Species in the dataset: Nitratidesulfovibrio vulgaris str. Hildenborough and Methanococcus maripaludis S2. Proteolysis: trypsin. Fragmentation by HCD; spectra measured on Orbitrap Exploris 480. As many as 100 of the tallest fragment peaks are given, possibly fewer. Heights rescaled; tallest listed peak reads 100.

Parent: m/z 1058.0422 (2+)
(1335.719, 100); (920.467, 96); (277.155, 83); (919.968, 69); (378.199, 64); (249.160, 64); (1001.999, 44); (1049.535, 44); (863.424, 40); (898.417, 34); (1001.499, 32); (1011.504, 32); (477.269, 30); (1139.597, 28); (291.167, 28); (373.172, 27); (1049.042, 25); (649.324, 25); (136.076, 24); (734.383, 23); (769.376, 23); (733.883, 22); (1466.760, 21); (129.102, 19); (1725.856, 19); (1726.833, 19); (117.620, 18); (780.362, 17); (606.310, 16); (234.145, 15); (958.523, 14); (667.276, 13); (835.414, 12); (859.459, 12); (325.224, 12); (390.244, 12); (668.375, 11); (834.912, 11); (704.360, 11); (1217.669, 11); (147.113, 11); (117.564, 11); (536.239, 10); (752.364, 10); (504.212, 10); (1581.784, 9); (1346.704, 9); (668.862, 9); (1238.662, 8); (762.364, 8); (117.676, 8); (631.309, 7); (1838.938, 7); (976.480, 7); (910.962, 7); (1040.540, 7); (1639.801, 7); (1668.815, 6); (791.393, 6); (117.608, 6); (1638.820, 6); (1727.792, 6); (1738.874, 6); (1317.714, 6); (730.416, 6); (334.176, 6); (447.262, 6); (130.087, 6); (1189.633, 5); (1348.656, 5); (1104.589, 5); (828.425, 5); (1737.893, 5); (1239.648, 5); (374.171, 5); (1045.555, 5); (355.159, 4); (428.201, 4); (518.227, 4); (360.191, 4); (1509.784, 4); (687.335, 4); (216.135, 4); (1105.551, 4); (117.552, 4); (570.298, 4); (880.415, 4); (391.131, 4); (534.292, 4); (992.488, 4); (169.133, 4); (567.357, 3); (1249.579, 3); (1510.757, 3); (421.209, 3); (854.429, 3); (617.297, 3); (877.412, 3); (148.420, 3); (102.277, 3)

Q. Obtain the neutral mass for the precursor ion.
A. The m/z less the proton mass (1.00728), all multiplied by 2, is 2114.070 Da.

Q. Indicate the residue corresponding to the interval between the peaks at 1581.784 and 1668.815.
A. Subtraction gives 87.031, which matches the residue mass of serine (S) (87.032).

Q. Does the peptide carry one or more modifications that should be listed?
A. Nope.

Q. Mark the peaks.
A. y1 +K = 147.11; y2 +S = 234.15; y3 +G = 291.17; y4 +S = 378.20; y5 +V = 477.27; y6 +E = 606.31; y7 +Y = 769.38; y8 +E = 898.42; y9 +I = 1011.50; y10 +K = 1139.60; y10^2+ = 570.30; y11 +V = 1238.66; y12 +P = 1335.72; y13 +M = 1466.76; y13^2+ = 733.88; y14 +D = 1581.78; y14^2+ = 791.39; y15 +S = 1668.82; y15^2+ = 834.91; y16 +G = 1725.86; y16^2+ = 863.42; y17 +L = 1838.94; y17^2+ = 919.97; y18^2+ +Y = 1001.50; b2 +IY = 277.16; b3 +L = 390.24; b4 +G = 447.26; b5 +S = 534.29; b6 +D = 649.32; b7 +M = 780.36; b8 +P = 877.41; b9 +V = 976.48; b10 +K = 1104.59; b11 +I = 1217.67; b12 +E = 1346.70; b13 +Y = 1509.78; b14 +E = 1638.82; b15 +V = 1737.89; y1-H2O = 129.10; y1-NH3 = 130.09; y2-H2O = 216.14; y4-H2O = 360.19; y8-H2O = 880.42; y12-H2O = 1317.71; y16-H2O^2+ = 854.43; y17-H2O^2+ = 910.96; y18-H2O^2+ = 992.49; b6-H2O = 631.31; a2 = 249.16; a7 = 752.36; precursor-H2O^2+ = 1049.04; precursor-NH3^2+ = 1049.54; internal PVK = 325.22; internal YLG = 334.18; internal LGSD = 373.17; internal GSDM = 391.13; internal YLGS = 421.21; internal PVKIEY = 730.42; imm. Y = 136.08; y13^2+ iso1 = 734.38; y15^2+ iso1 = 835.41; y17^2+ iso1 = 920.47; y18^2+ iso1 = 1002.00

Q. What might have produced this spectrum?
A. IYLGSDMPVKIEYEVSGSK, 99%

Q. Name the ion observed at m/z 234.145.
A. The ion y2 gives the peak at m/z 234.145; it corresponds to the last 2 residues (SK), charge 1+.

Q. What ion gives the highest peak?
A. m/z 1335.719 represents y12, namely the last 12 residues (PVKIEYEVSGSK), charge 1+.

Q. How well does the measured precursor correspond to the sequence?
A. Theoretical m/z = 1058.0376, thus error = +4.4 ppm.